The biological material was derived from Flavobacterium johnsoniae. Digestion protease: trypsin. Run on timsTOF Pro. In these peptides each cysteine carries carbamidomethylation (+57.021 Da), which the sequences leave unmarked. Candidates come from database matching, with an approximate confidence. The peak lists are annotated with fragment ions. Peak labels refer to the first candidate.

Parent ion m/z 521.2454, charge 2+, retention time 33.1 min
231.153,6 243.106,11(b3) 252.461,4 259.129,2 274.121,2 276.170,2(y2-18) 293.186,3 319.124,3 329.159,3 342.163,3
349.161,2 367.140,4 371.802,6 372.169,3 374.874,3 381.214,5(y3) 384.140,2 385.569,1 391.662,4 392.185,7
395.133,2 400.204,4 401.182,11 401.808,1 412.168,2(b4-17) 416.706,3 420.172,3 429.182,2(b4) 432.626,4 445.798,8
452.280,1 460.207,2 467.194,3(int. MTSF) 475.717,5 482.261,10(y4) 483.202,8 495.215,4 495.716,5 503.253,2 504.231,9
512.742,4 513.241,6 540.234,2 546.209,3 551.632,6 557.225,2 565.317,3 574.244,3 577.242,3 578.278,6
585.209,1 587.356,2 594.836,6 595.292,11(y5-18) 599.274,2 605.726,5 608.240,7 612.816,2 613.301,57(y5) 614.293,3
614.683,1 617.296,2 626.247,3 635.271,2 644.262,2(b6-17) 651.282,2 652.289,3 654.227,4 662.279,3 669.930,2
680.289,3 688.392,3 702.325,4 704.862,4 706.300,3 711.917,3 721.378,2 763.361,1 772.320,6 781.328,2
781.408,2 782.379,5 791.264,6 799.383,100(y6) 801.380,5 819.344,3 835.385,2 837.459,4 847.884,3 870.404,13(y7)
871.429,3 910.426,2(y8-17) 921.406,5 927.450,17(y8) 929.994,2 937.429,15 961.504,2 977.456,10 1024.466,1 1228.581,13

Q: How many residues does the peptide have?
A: Residues: 9.

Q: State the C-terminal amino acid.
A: K (lysine).

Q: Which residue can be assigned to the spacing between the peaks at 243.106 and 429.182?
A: Peak-to-peak difference 186.076; matches tryptophan (W), residue mass 186.079.

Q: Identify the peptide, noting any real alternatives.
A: NGAWMTSFK, probability 99%

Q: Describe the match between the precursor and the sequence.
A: The calculated m/z comes out at 521.2448, for an error of +1.2 ppm.

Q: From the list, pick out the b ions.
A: b3 and b4.

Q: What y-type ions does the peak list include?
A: y3, y4, y5, y6, y7 and y8.

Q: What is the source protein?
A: Peptidase M3 (BKM63_03490, A0A1J7BXC1), residues 418 to 426 (shared; other genes: 1).